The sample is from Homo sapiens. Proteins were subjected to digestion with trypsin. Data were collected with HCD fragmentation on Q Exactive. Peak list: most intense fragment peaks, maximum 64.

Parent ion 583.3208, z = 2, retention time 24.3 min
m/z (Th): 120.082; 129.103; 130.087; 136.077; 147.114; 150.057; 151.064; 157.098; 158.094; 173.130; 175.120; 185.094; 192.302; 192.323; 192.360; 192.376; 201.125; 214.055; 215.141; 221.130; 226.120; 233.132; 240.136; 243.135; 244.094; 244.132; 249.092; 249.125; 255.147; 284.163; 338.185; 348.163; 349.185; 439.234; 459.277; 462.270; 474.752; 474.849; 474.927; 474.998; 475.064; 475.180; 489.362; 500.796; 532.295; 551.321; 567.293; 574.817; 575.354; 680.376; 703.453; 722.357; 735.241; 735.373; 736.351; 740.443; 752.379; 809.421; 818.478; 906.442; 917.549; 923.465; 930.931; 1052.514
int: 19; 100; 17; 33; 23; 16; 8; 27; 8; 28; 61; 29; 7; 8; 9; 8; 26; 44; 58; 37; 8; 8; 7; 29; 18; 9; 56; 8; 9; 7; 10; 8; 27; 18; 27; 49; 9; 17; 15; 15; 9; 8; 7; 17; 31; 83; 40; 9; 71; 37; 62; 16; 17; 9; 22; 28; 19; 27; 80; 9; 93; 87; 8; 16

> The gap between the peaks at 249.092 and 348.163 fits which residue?
Gap 99.071: valine (V), residue mass 99.068.

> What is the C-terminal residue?
It is arginine (R).

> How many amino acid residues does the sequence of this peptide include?
The peptide has 10 residues.

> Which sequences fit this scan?
TM[Oxidation]VDKLLSSR
Probability: 99%

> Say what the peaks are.
917.549 is y8, 551.321 is prec-CH4SO(2+), 818.478 is y7, 575.354 is y5, 703.453 is y6, 175.120 is y1, 249.092 is b2, 462.270 is y4, 185.094 is b2-CH4SO, 349.185 is y3, 459.277 is y8(2+), 348.163 is b3, 158.094 is y1-NH3, 284.163 is b3-CH4SO

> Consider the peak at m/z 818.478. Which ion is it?
m/z 818.478 is y7: the last 7 residues (DKLLSSR), charge 1+.